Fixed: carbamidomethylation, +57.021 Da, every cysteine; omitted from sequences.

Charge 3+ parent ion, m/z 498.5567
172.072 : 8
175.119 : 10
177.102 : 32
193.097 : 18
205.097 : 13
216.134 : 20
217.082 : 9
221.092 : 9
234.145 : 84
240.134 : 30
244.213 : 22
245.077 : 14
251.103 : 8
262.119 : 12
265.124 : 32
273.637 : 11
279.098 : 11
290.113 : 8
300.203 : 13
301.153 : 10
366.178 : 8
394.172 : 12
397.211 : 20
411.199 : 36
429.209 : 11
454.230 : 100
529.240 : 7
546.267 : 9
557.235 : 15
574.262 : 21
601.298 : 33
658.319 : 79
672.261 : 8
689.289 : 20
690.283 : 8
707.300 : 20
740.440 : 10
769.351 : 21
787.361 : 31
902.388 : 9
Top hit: EKGNYDEGFGYSK - near certain, 99%
Mods: none; Molecular formula: C66H92N16O24; Monoisotopic mass: 1492.6470 Da; From protein: LIM zinc finger domain containing protein (EHI_161940, C4M6N7); Measured neutral mass: 1492.648 Da
Peaks accounted for: 234.15 is y2; 397.21 is y3; 454.23 is y4; 601.30 is y5; 301.15 is y5 2+; 658.32 is y6; 787.36 is y7; 902.39 is y8; 429.21 is b4; 707.30 is b6; 216.13 is y2-H2O; 769.35 is y7-H2O; 240.13 is b2-H2O; 411.20 is b4-H2O; 574.26 is b5-H2O; 689.29 is b6-H2O; 172.07 is internal GN; 177.10 is internal GF-CO; 193.10 is internal GY-CO; 205.10 is internal GF; 217.08 is internal DE-CO; 221.09 is internal GY; 245.08 is internal DE; 251.10 is internal YS; 262.12 is internal GFG; 279.10 is internal YD

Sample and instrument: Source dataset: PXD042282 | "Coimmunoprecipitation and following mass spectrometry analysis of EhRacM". Organism: Entamoeba histolytica HM-1:IMSS. Conditions of this sample: strain: HM-1:IMSS; material: trophozoites; genotype: HA-EhRacM overexpression; treatment: DSP crosslinking; medium: BIS medium; extract: anti-HA co-immunoprecipitation eluate. Enzymatic digestion was performed using trypsin. The data come from Orbitrap Fusion Lumos.